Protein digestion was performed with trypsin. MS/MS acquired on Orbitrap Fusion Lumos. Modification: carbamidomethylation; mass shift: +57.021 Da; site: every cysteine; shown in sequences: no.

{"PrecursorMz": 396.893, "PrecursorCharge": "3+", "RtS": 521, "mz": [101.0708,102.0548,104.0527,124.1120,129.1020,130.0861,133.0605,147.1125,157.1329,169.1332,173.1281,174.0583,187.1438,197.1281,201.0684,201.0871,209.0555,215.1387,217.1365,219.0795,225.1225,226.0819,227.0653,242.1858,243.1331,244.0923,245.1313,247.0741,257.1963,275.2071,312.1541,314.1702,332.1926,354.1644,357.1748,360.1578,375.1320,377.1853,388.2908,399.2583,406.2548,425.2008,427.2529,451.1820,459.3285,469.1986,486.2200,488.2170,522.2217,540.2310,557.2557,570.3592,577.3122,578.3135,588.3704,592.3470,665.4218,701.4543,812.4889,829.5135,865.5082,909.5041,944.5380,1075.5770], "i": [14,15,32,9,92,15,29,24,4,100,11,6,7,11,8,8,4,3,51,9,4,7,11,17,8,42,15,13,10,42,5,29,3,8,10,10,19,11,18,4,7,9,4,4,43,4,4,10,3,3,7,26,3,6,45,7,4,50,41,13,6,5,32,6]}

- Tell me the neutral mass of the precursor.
  1187.657 Da, from (m/z − 1.00728) × 3.

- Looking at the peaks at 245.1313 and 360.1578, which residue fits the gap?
  A residue mass of 115.0269, that of aspartate (D), matches the observed gap of 115.0265.

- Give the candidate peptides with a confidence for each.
  LMDQLEALKK
Reliability: 0.99

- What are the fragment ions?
  129.1020: y1-H2O | 217.1365: a2 | 701.4543: y6 | 588.3704: y5 | 459.3285: y4 | 244.0923: int. DQ | 275.2071: y2 | 812.4889: y7-NH3 | 944.5380: y8 | 104.0527: M immonium | 314.1702: int. LEA | 570.3592: y5-H2O | 147.1125: y1 | 375.1320: int. MDQ | 388.2908: y3 | 242.1858: int. LK | 102.0548: E immonium | 245.1313: b2 | 130.0861: y1-NH3 | 101.0708: Q immonium | 247.0741: int. MD | 829.5135: y7 | 488.2170: b4 | 357.1748: int. DQL | 360.1578: b3 | 257.1963: y2-H2O | 219.0795: int. MD-CO | 201.0871: int. EA | 243.1331: int. LE | 406.2548: y7-H2O 2+ | 1075.5770: y9 | 486.2200: int. DQLE | 225.1225: int. LE-H2O | 427.2529: int. LEAL | 215.1387: int. LE-CO

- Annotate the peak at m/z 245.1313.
  Peak m/z 245.1313 -> b2: the first 2 residues (LM), charge 1+.

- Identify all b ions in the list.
  b2, b3 and b4.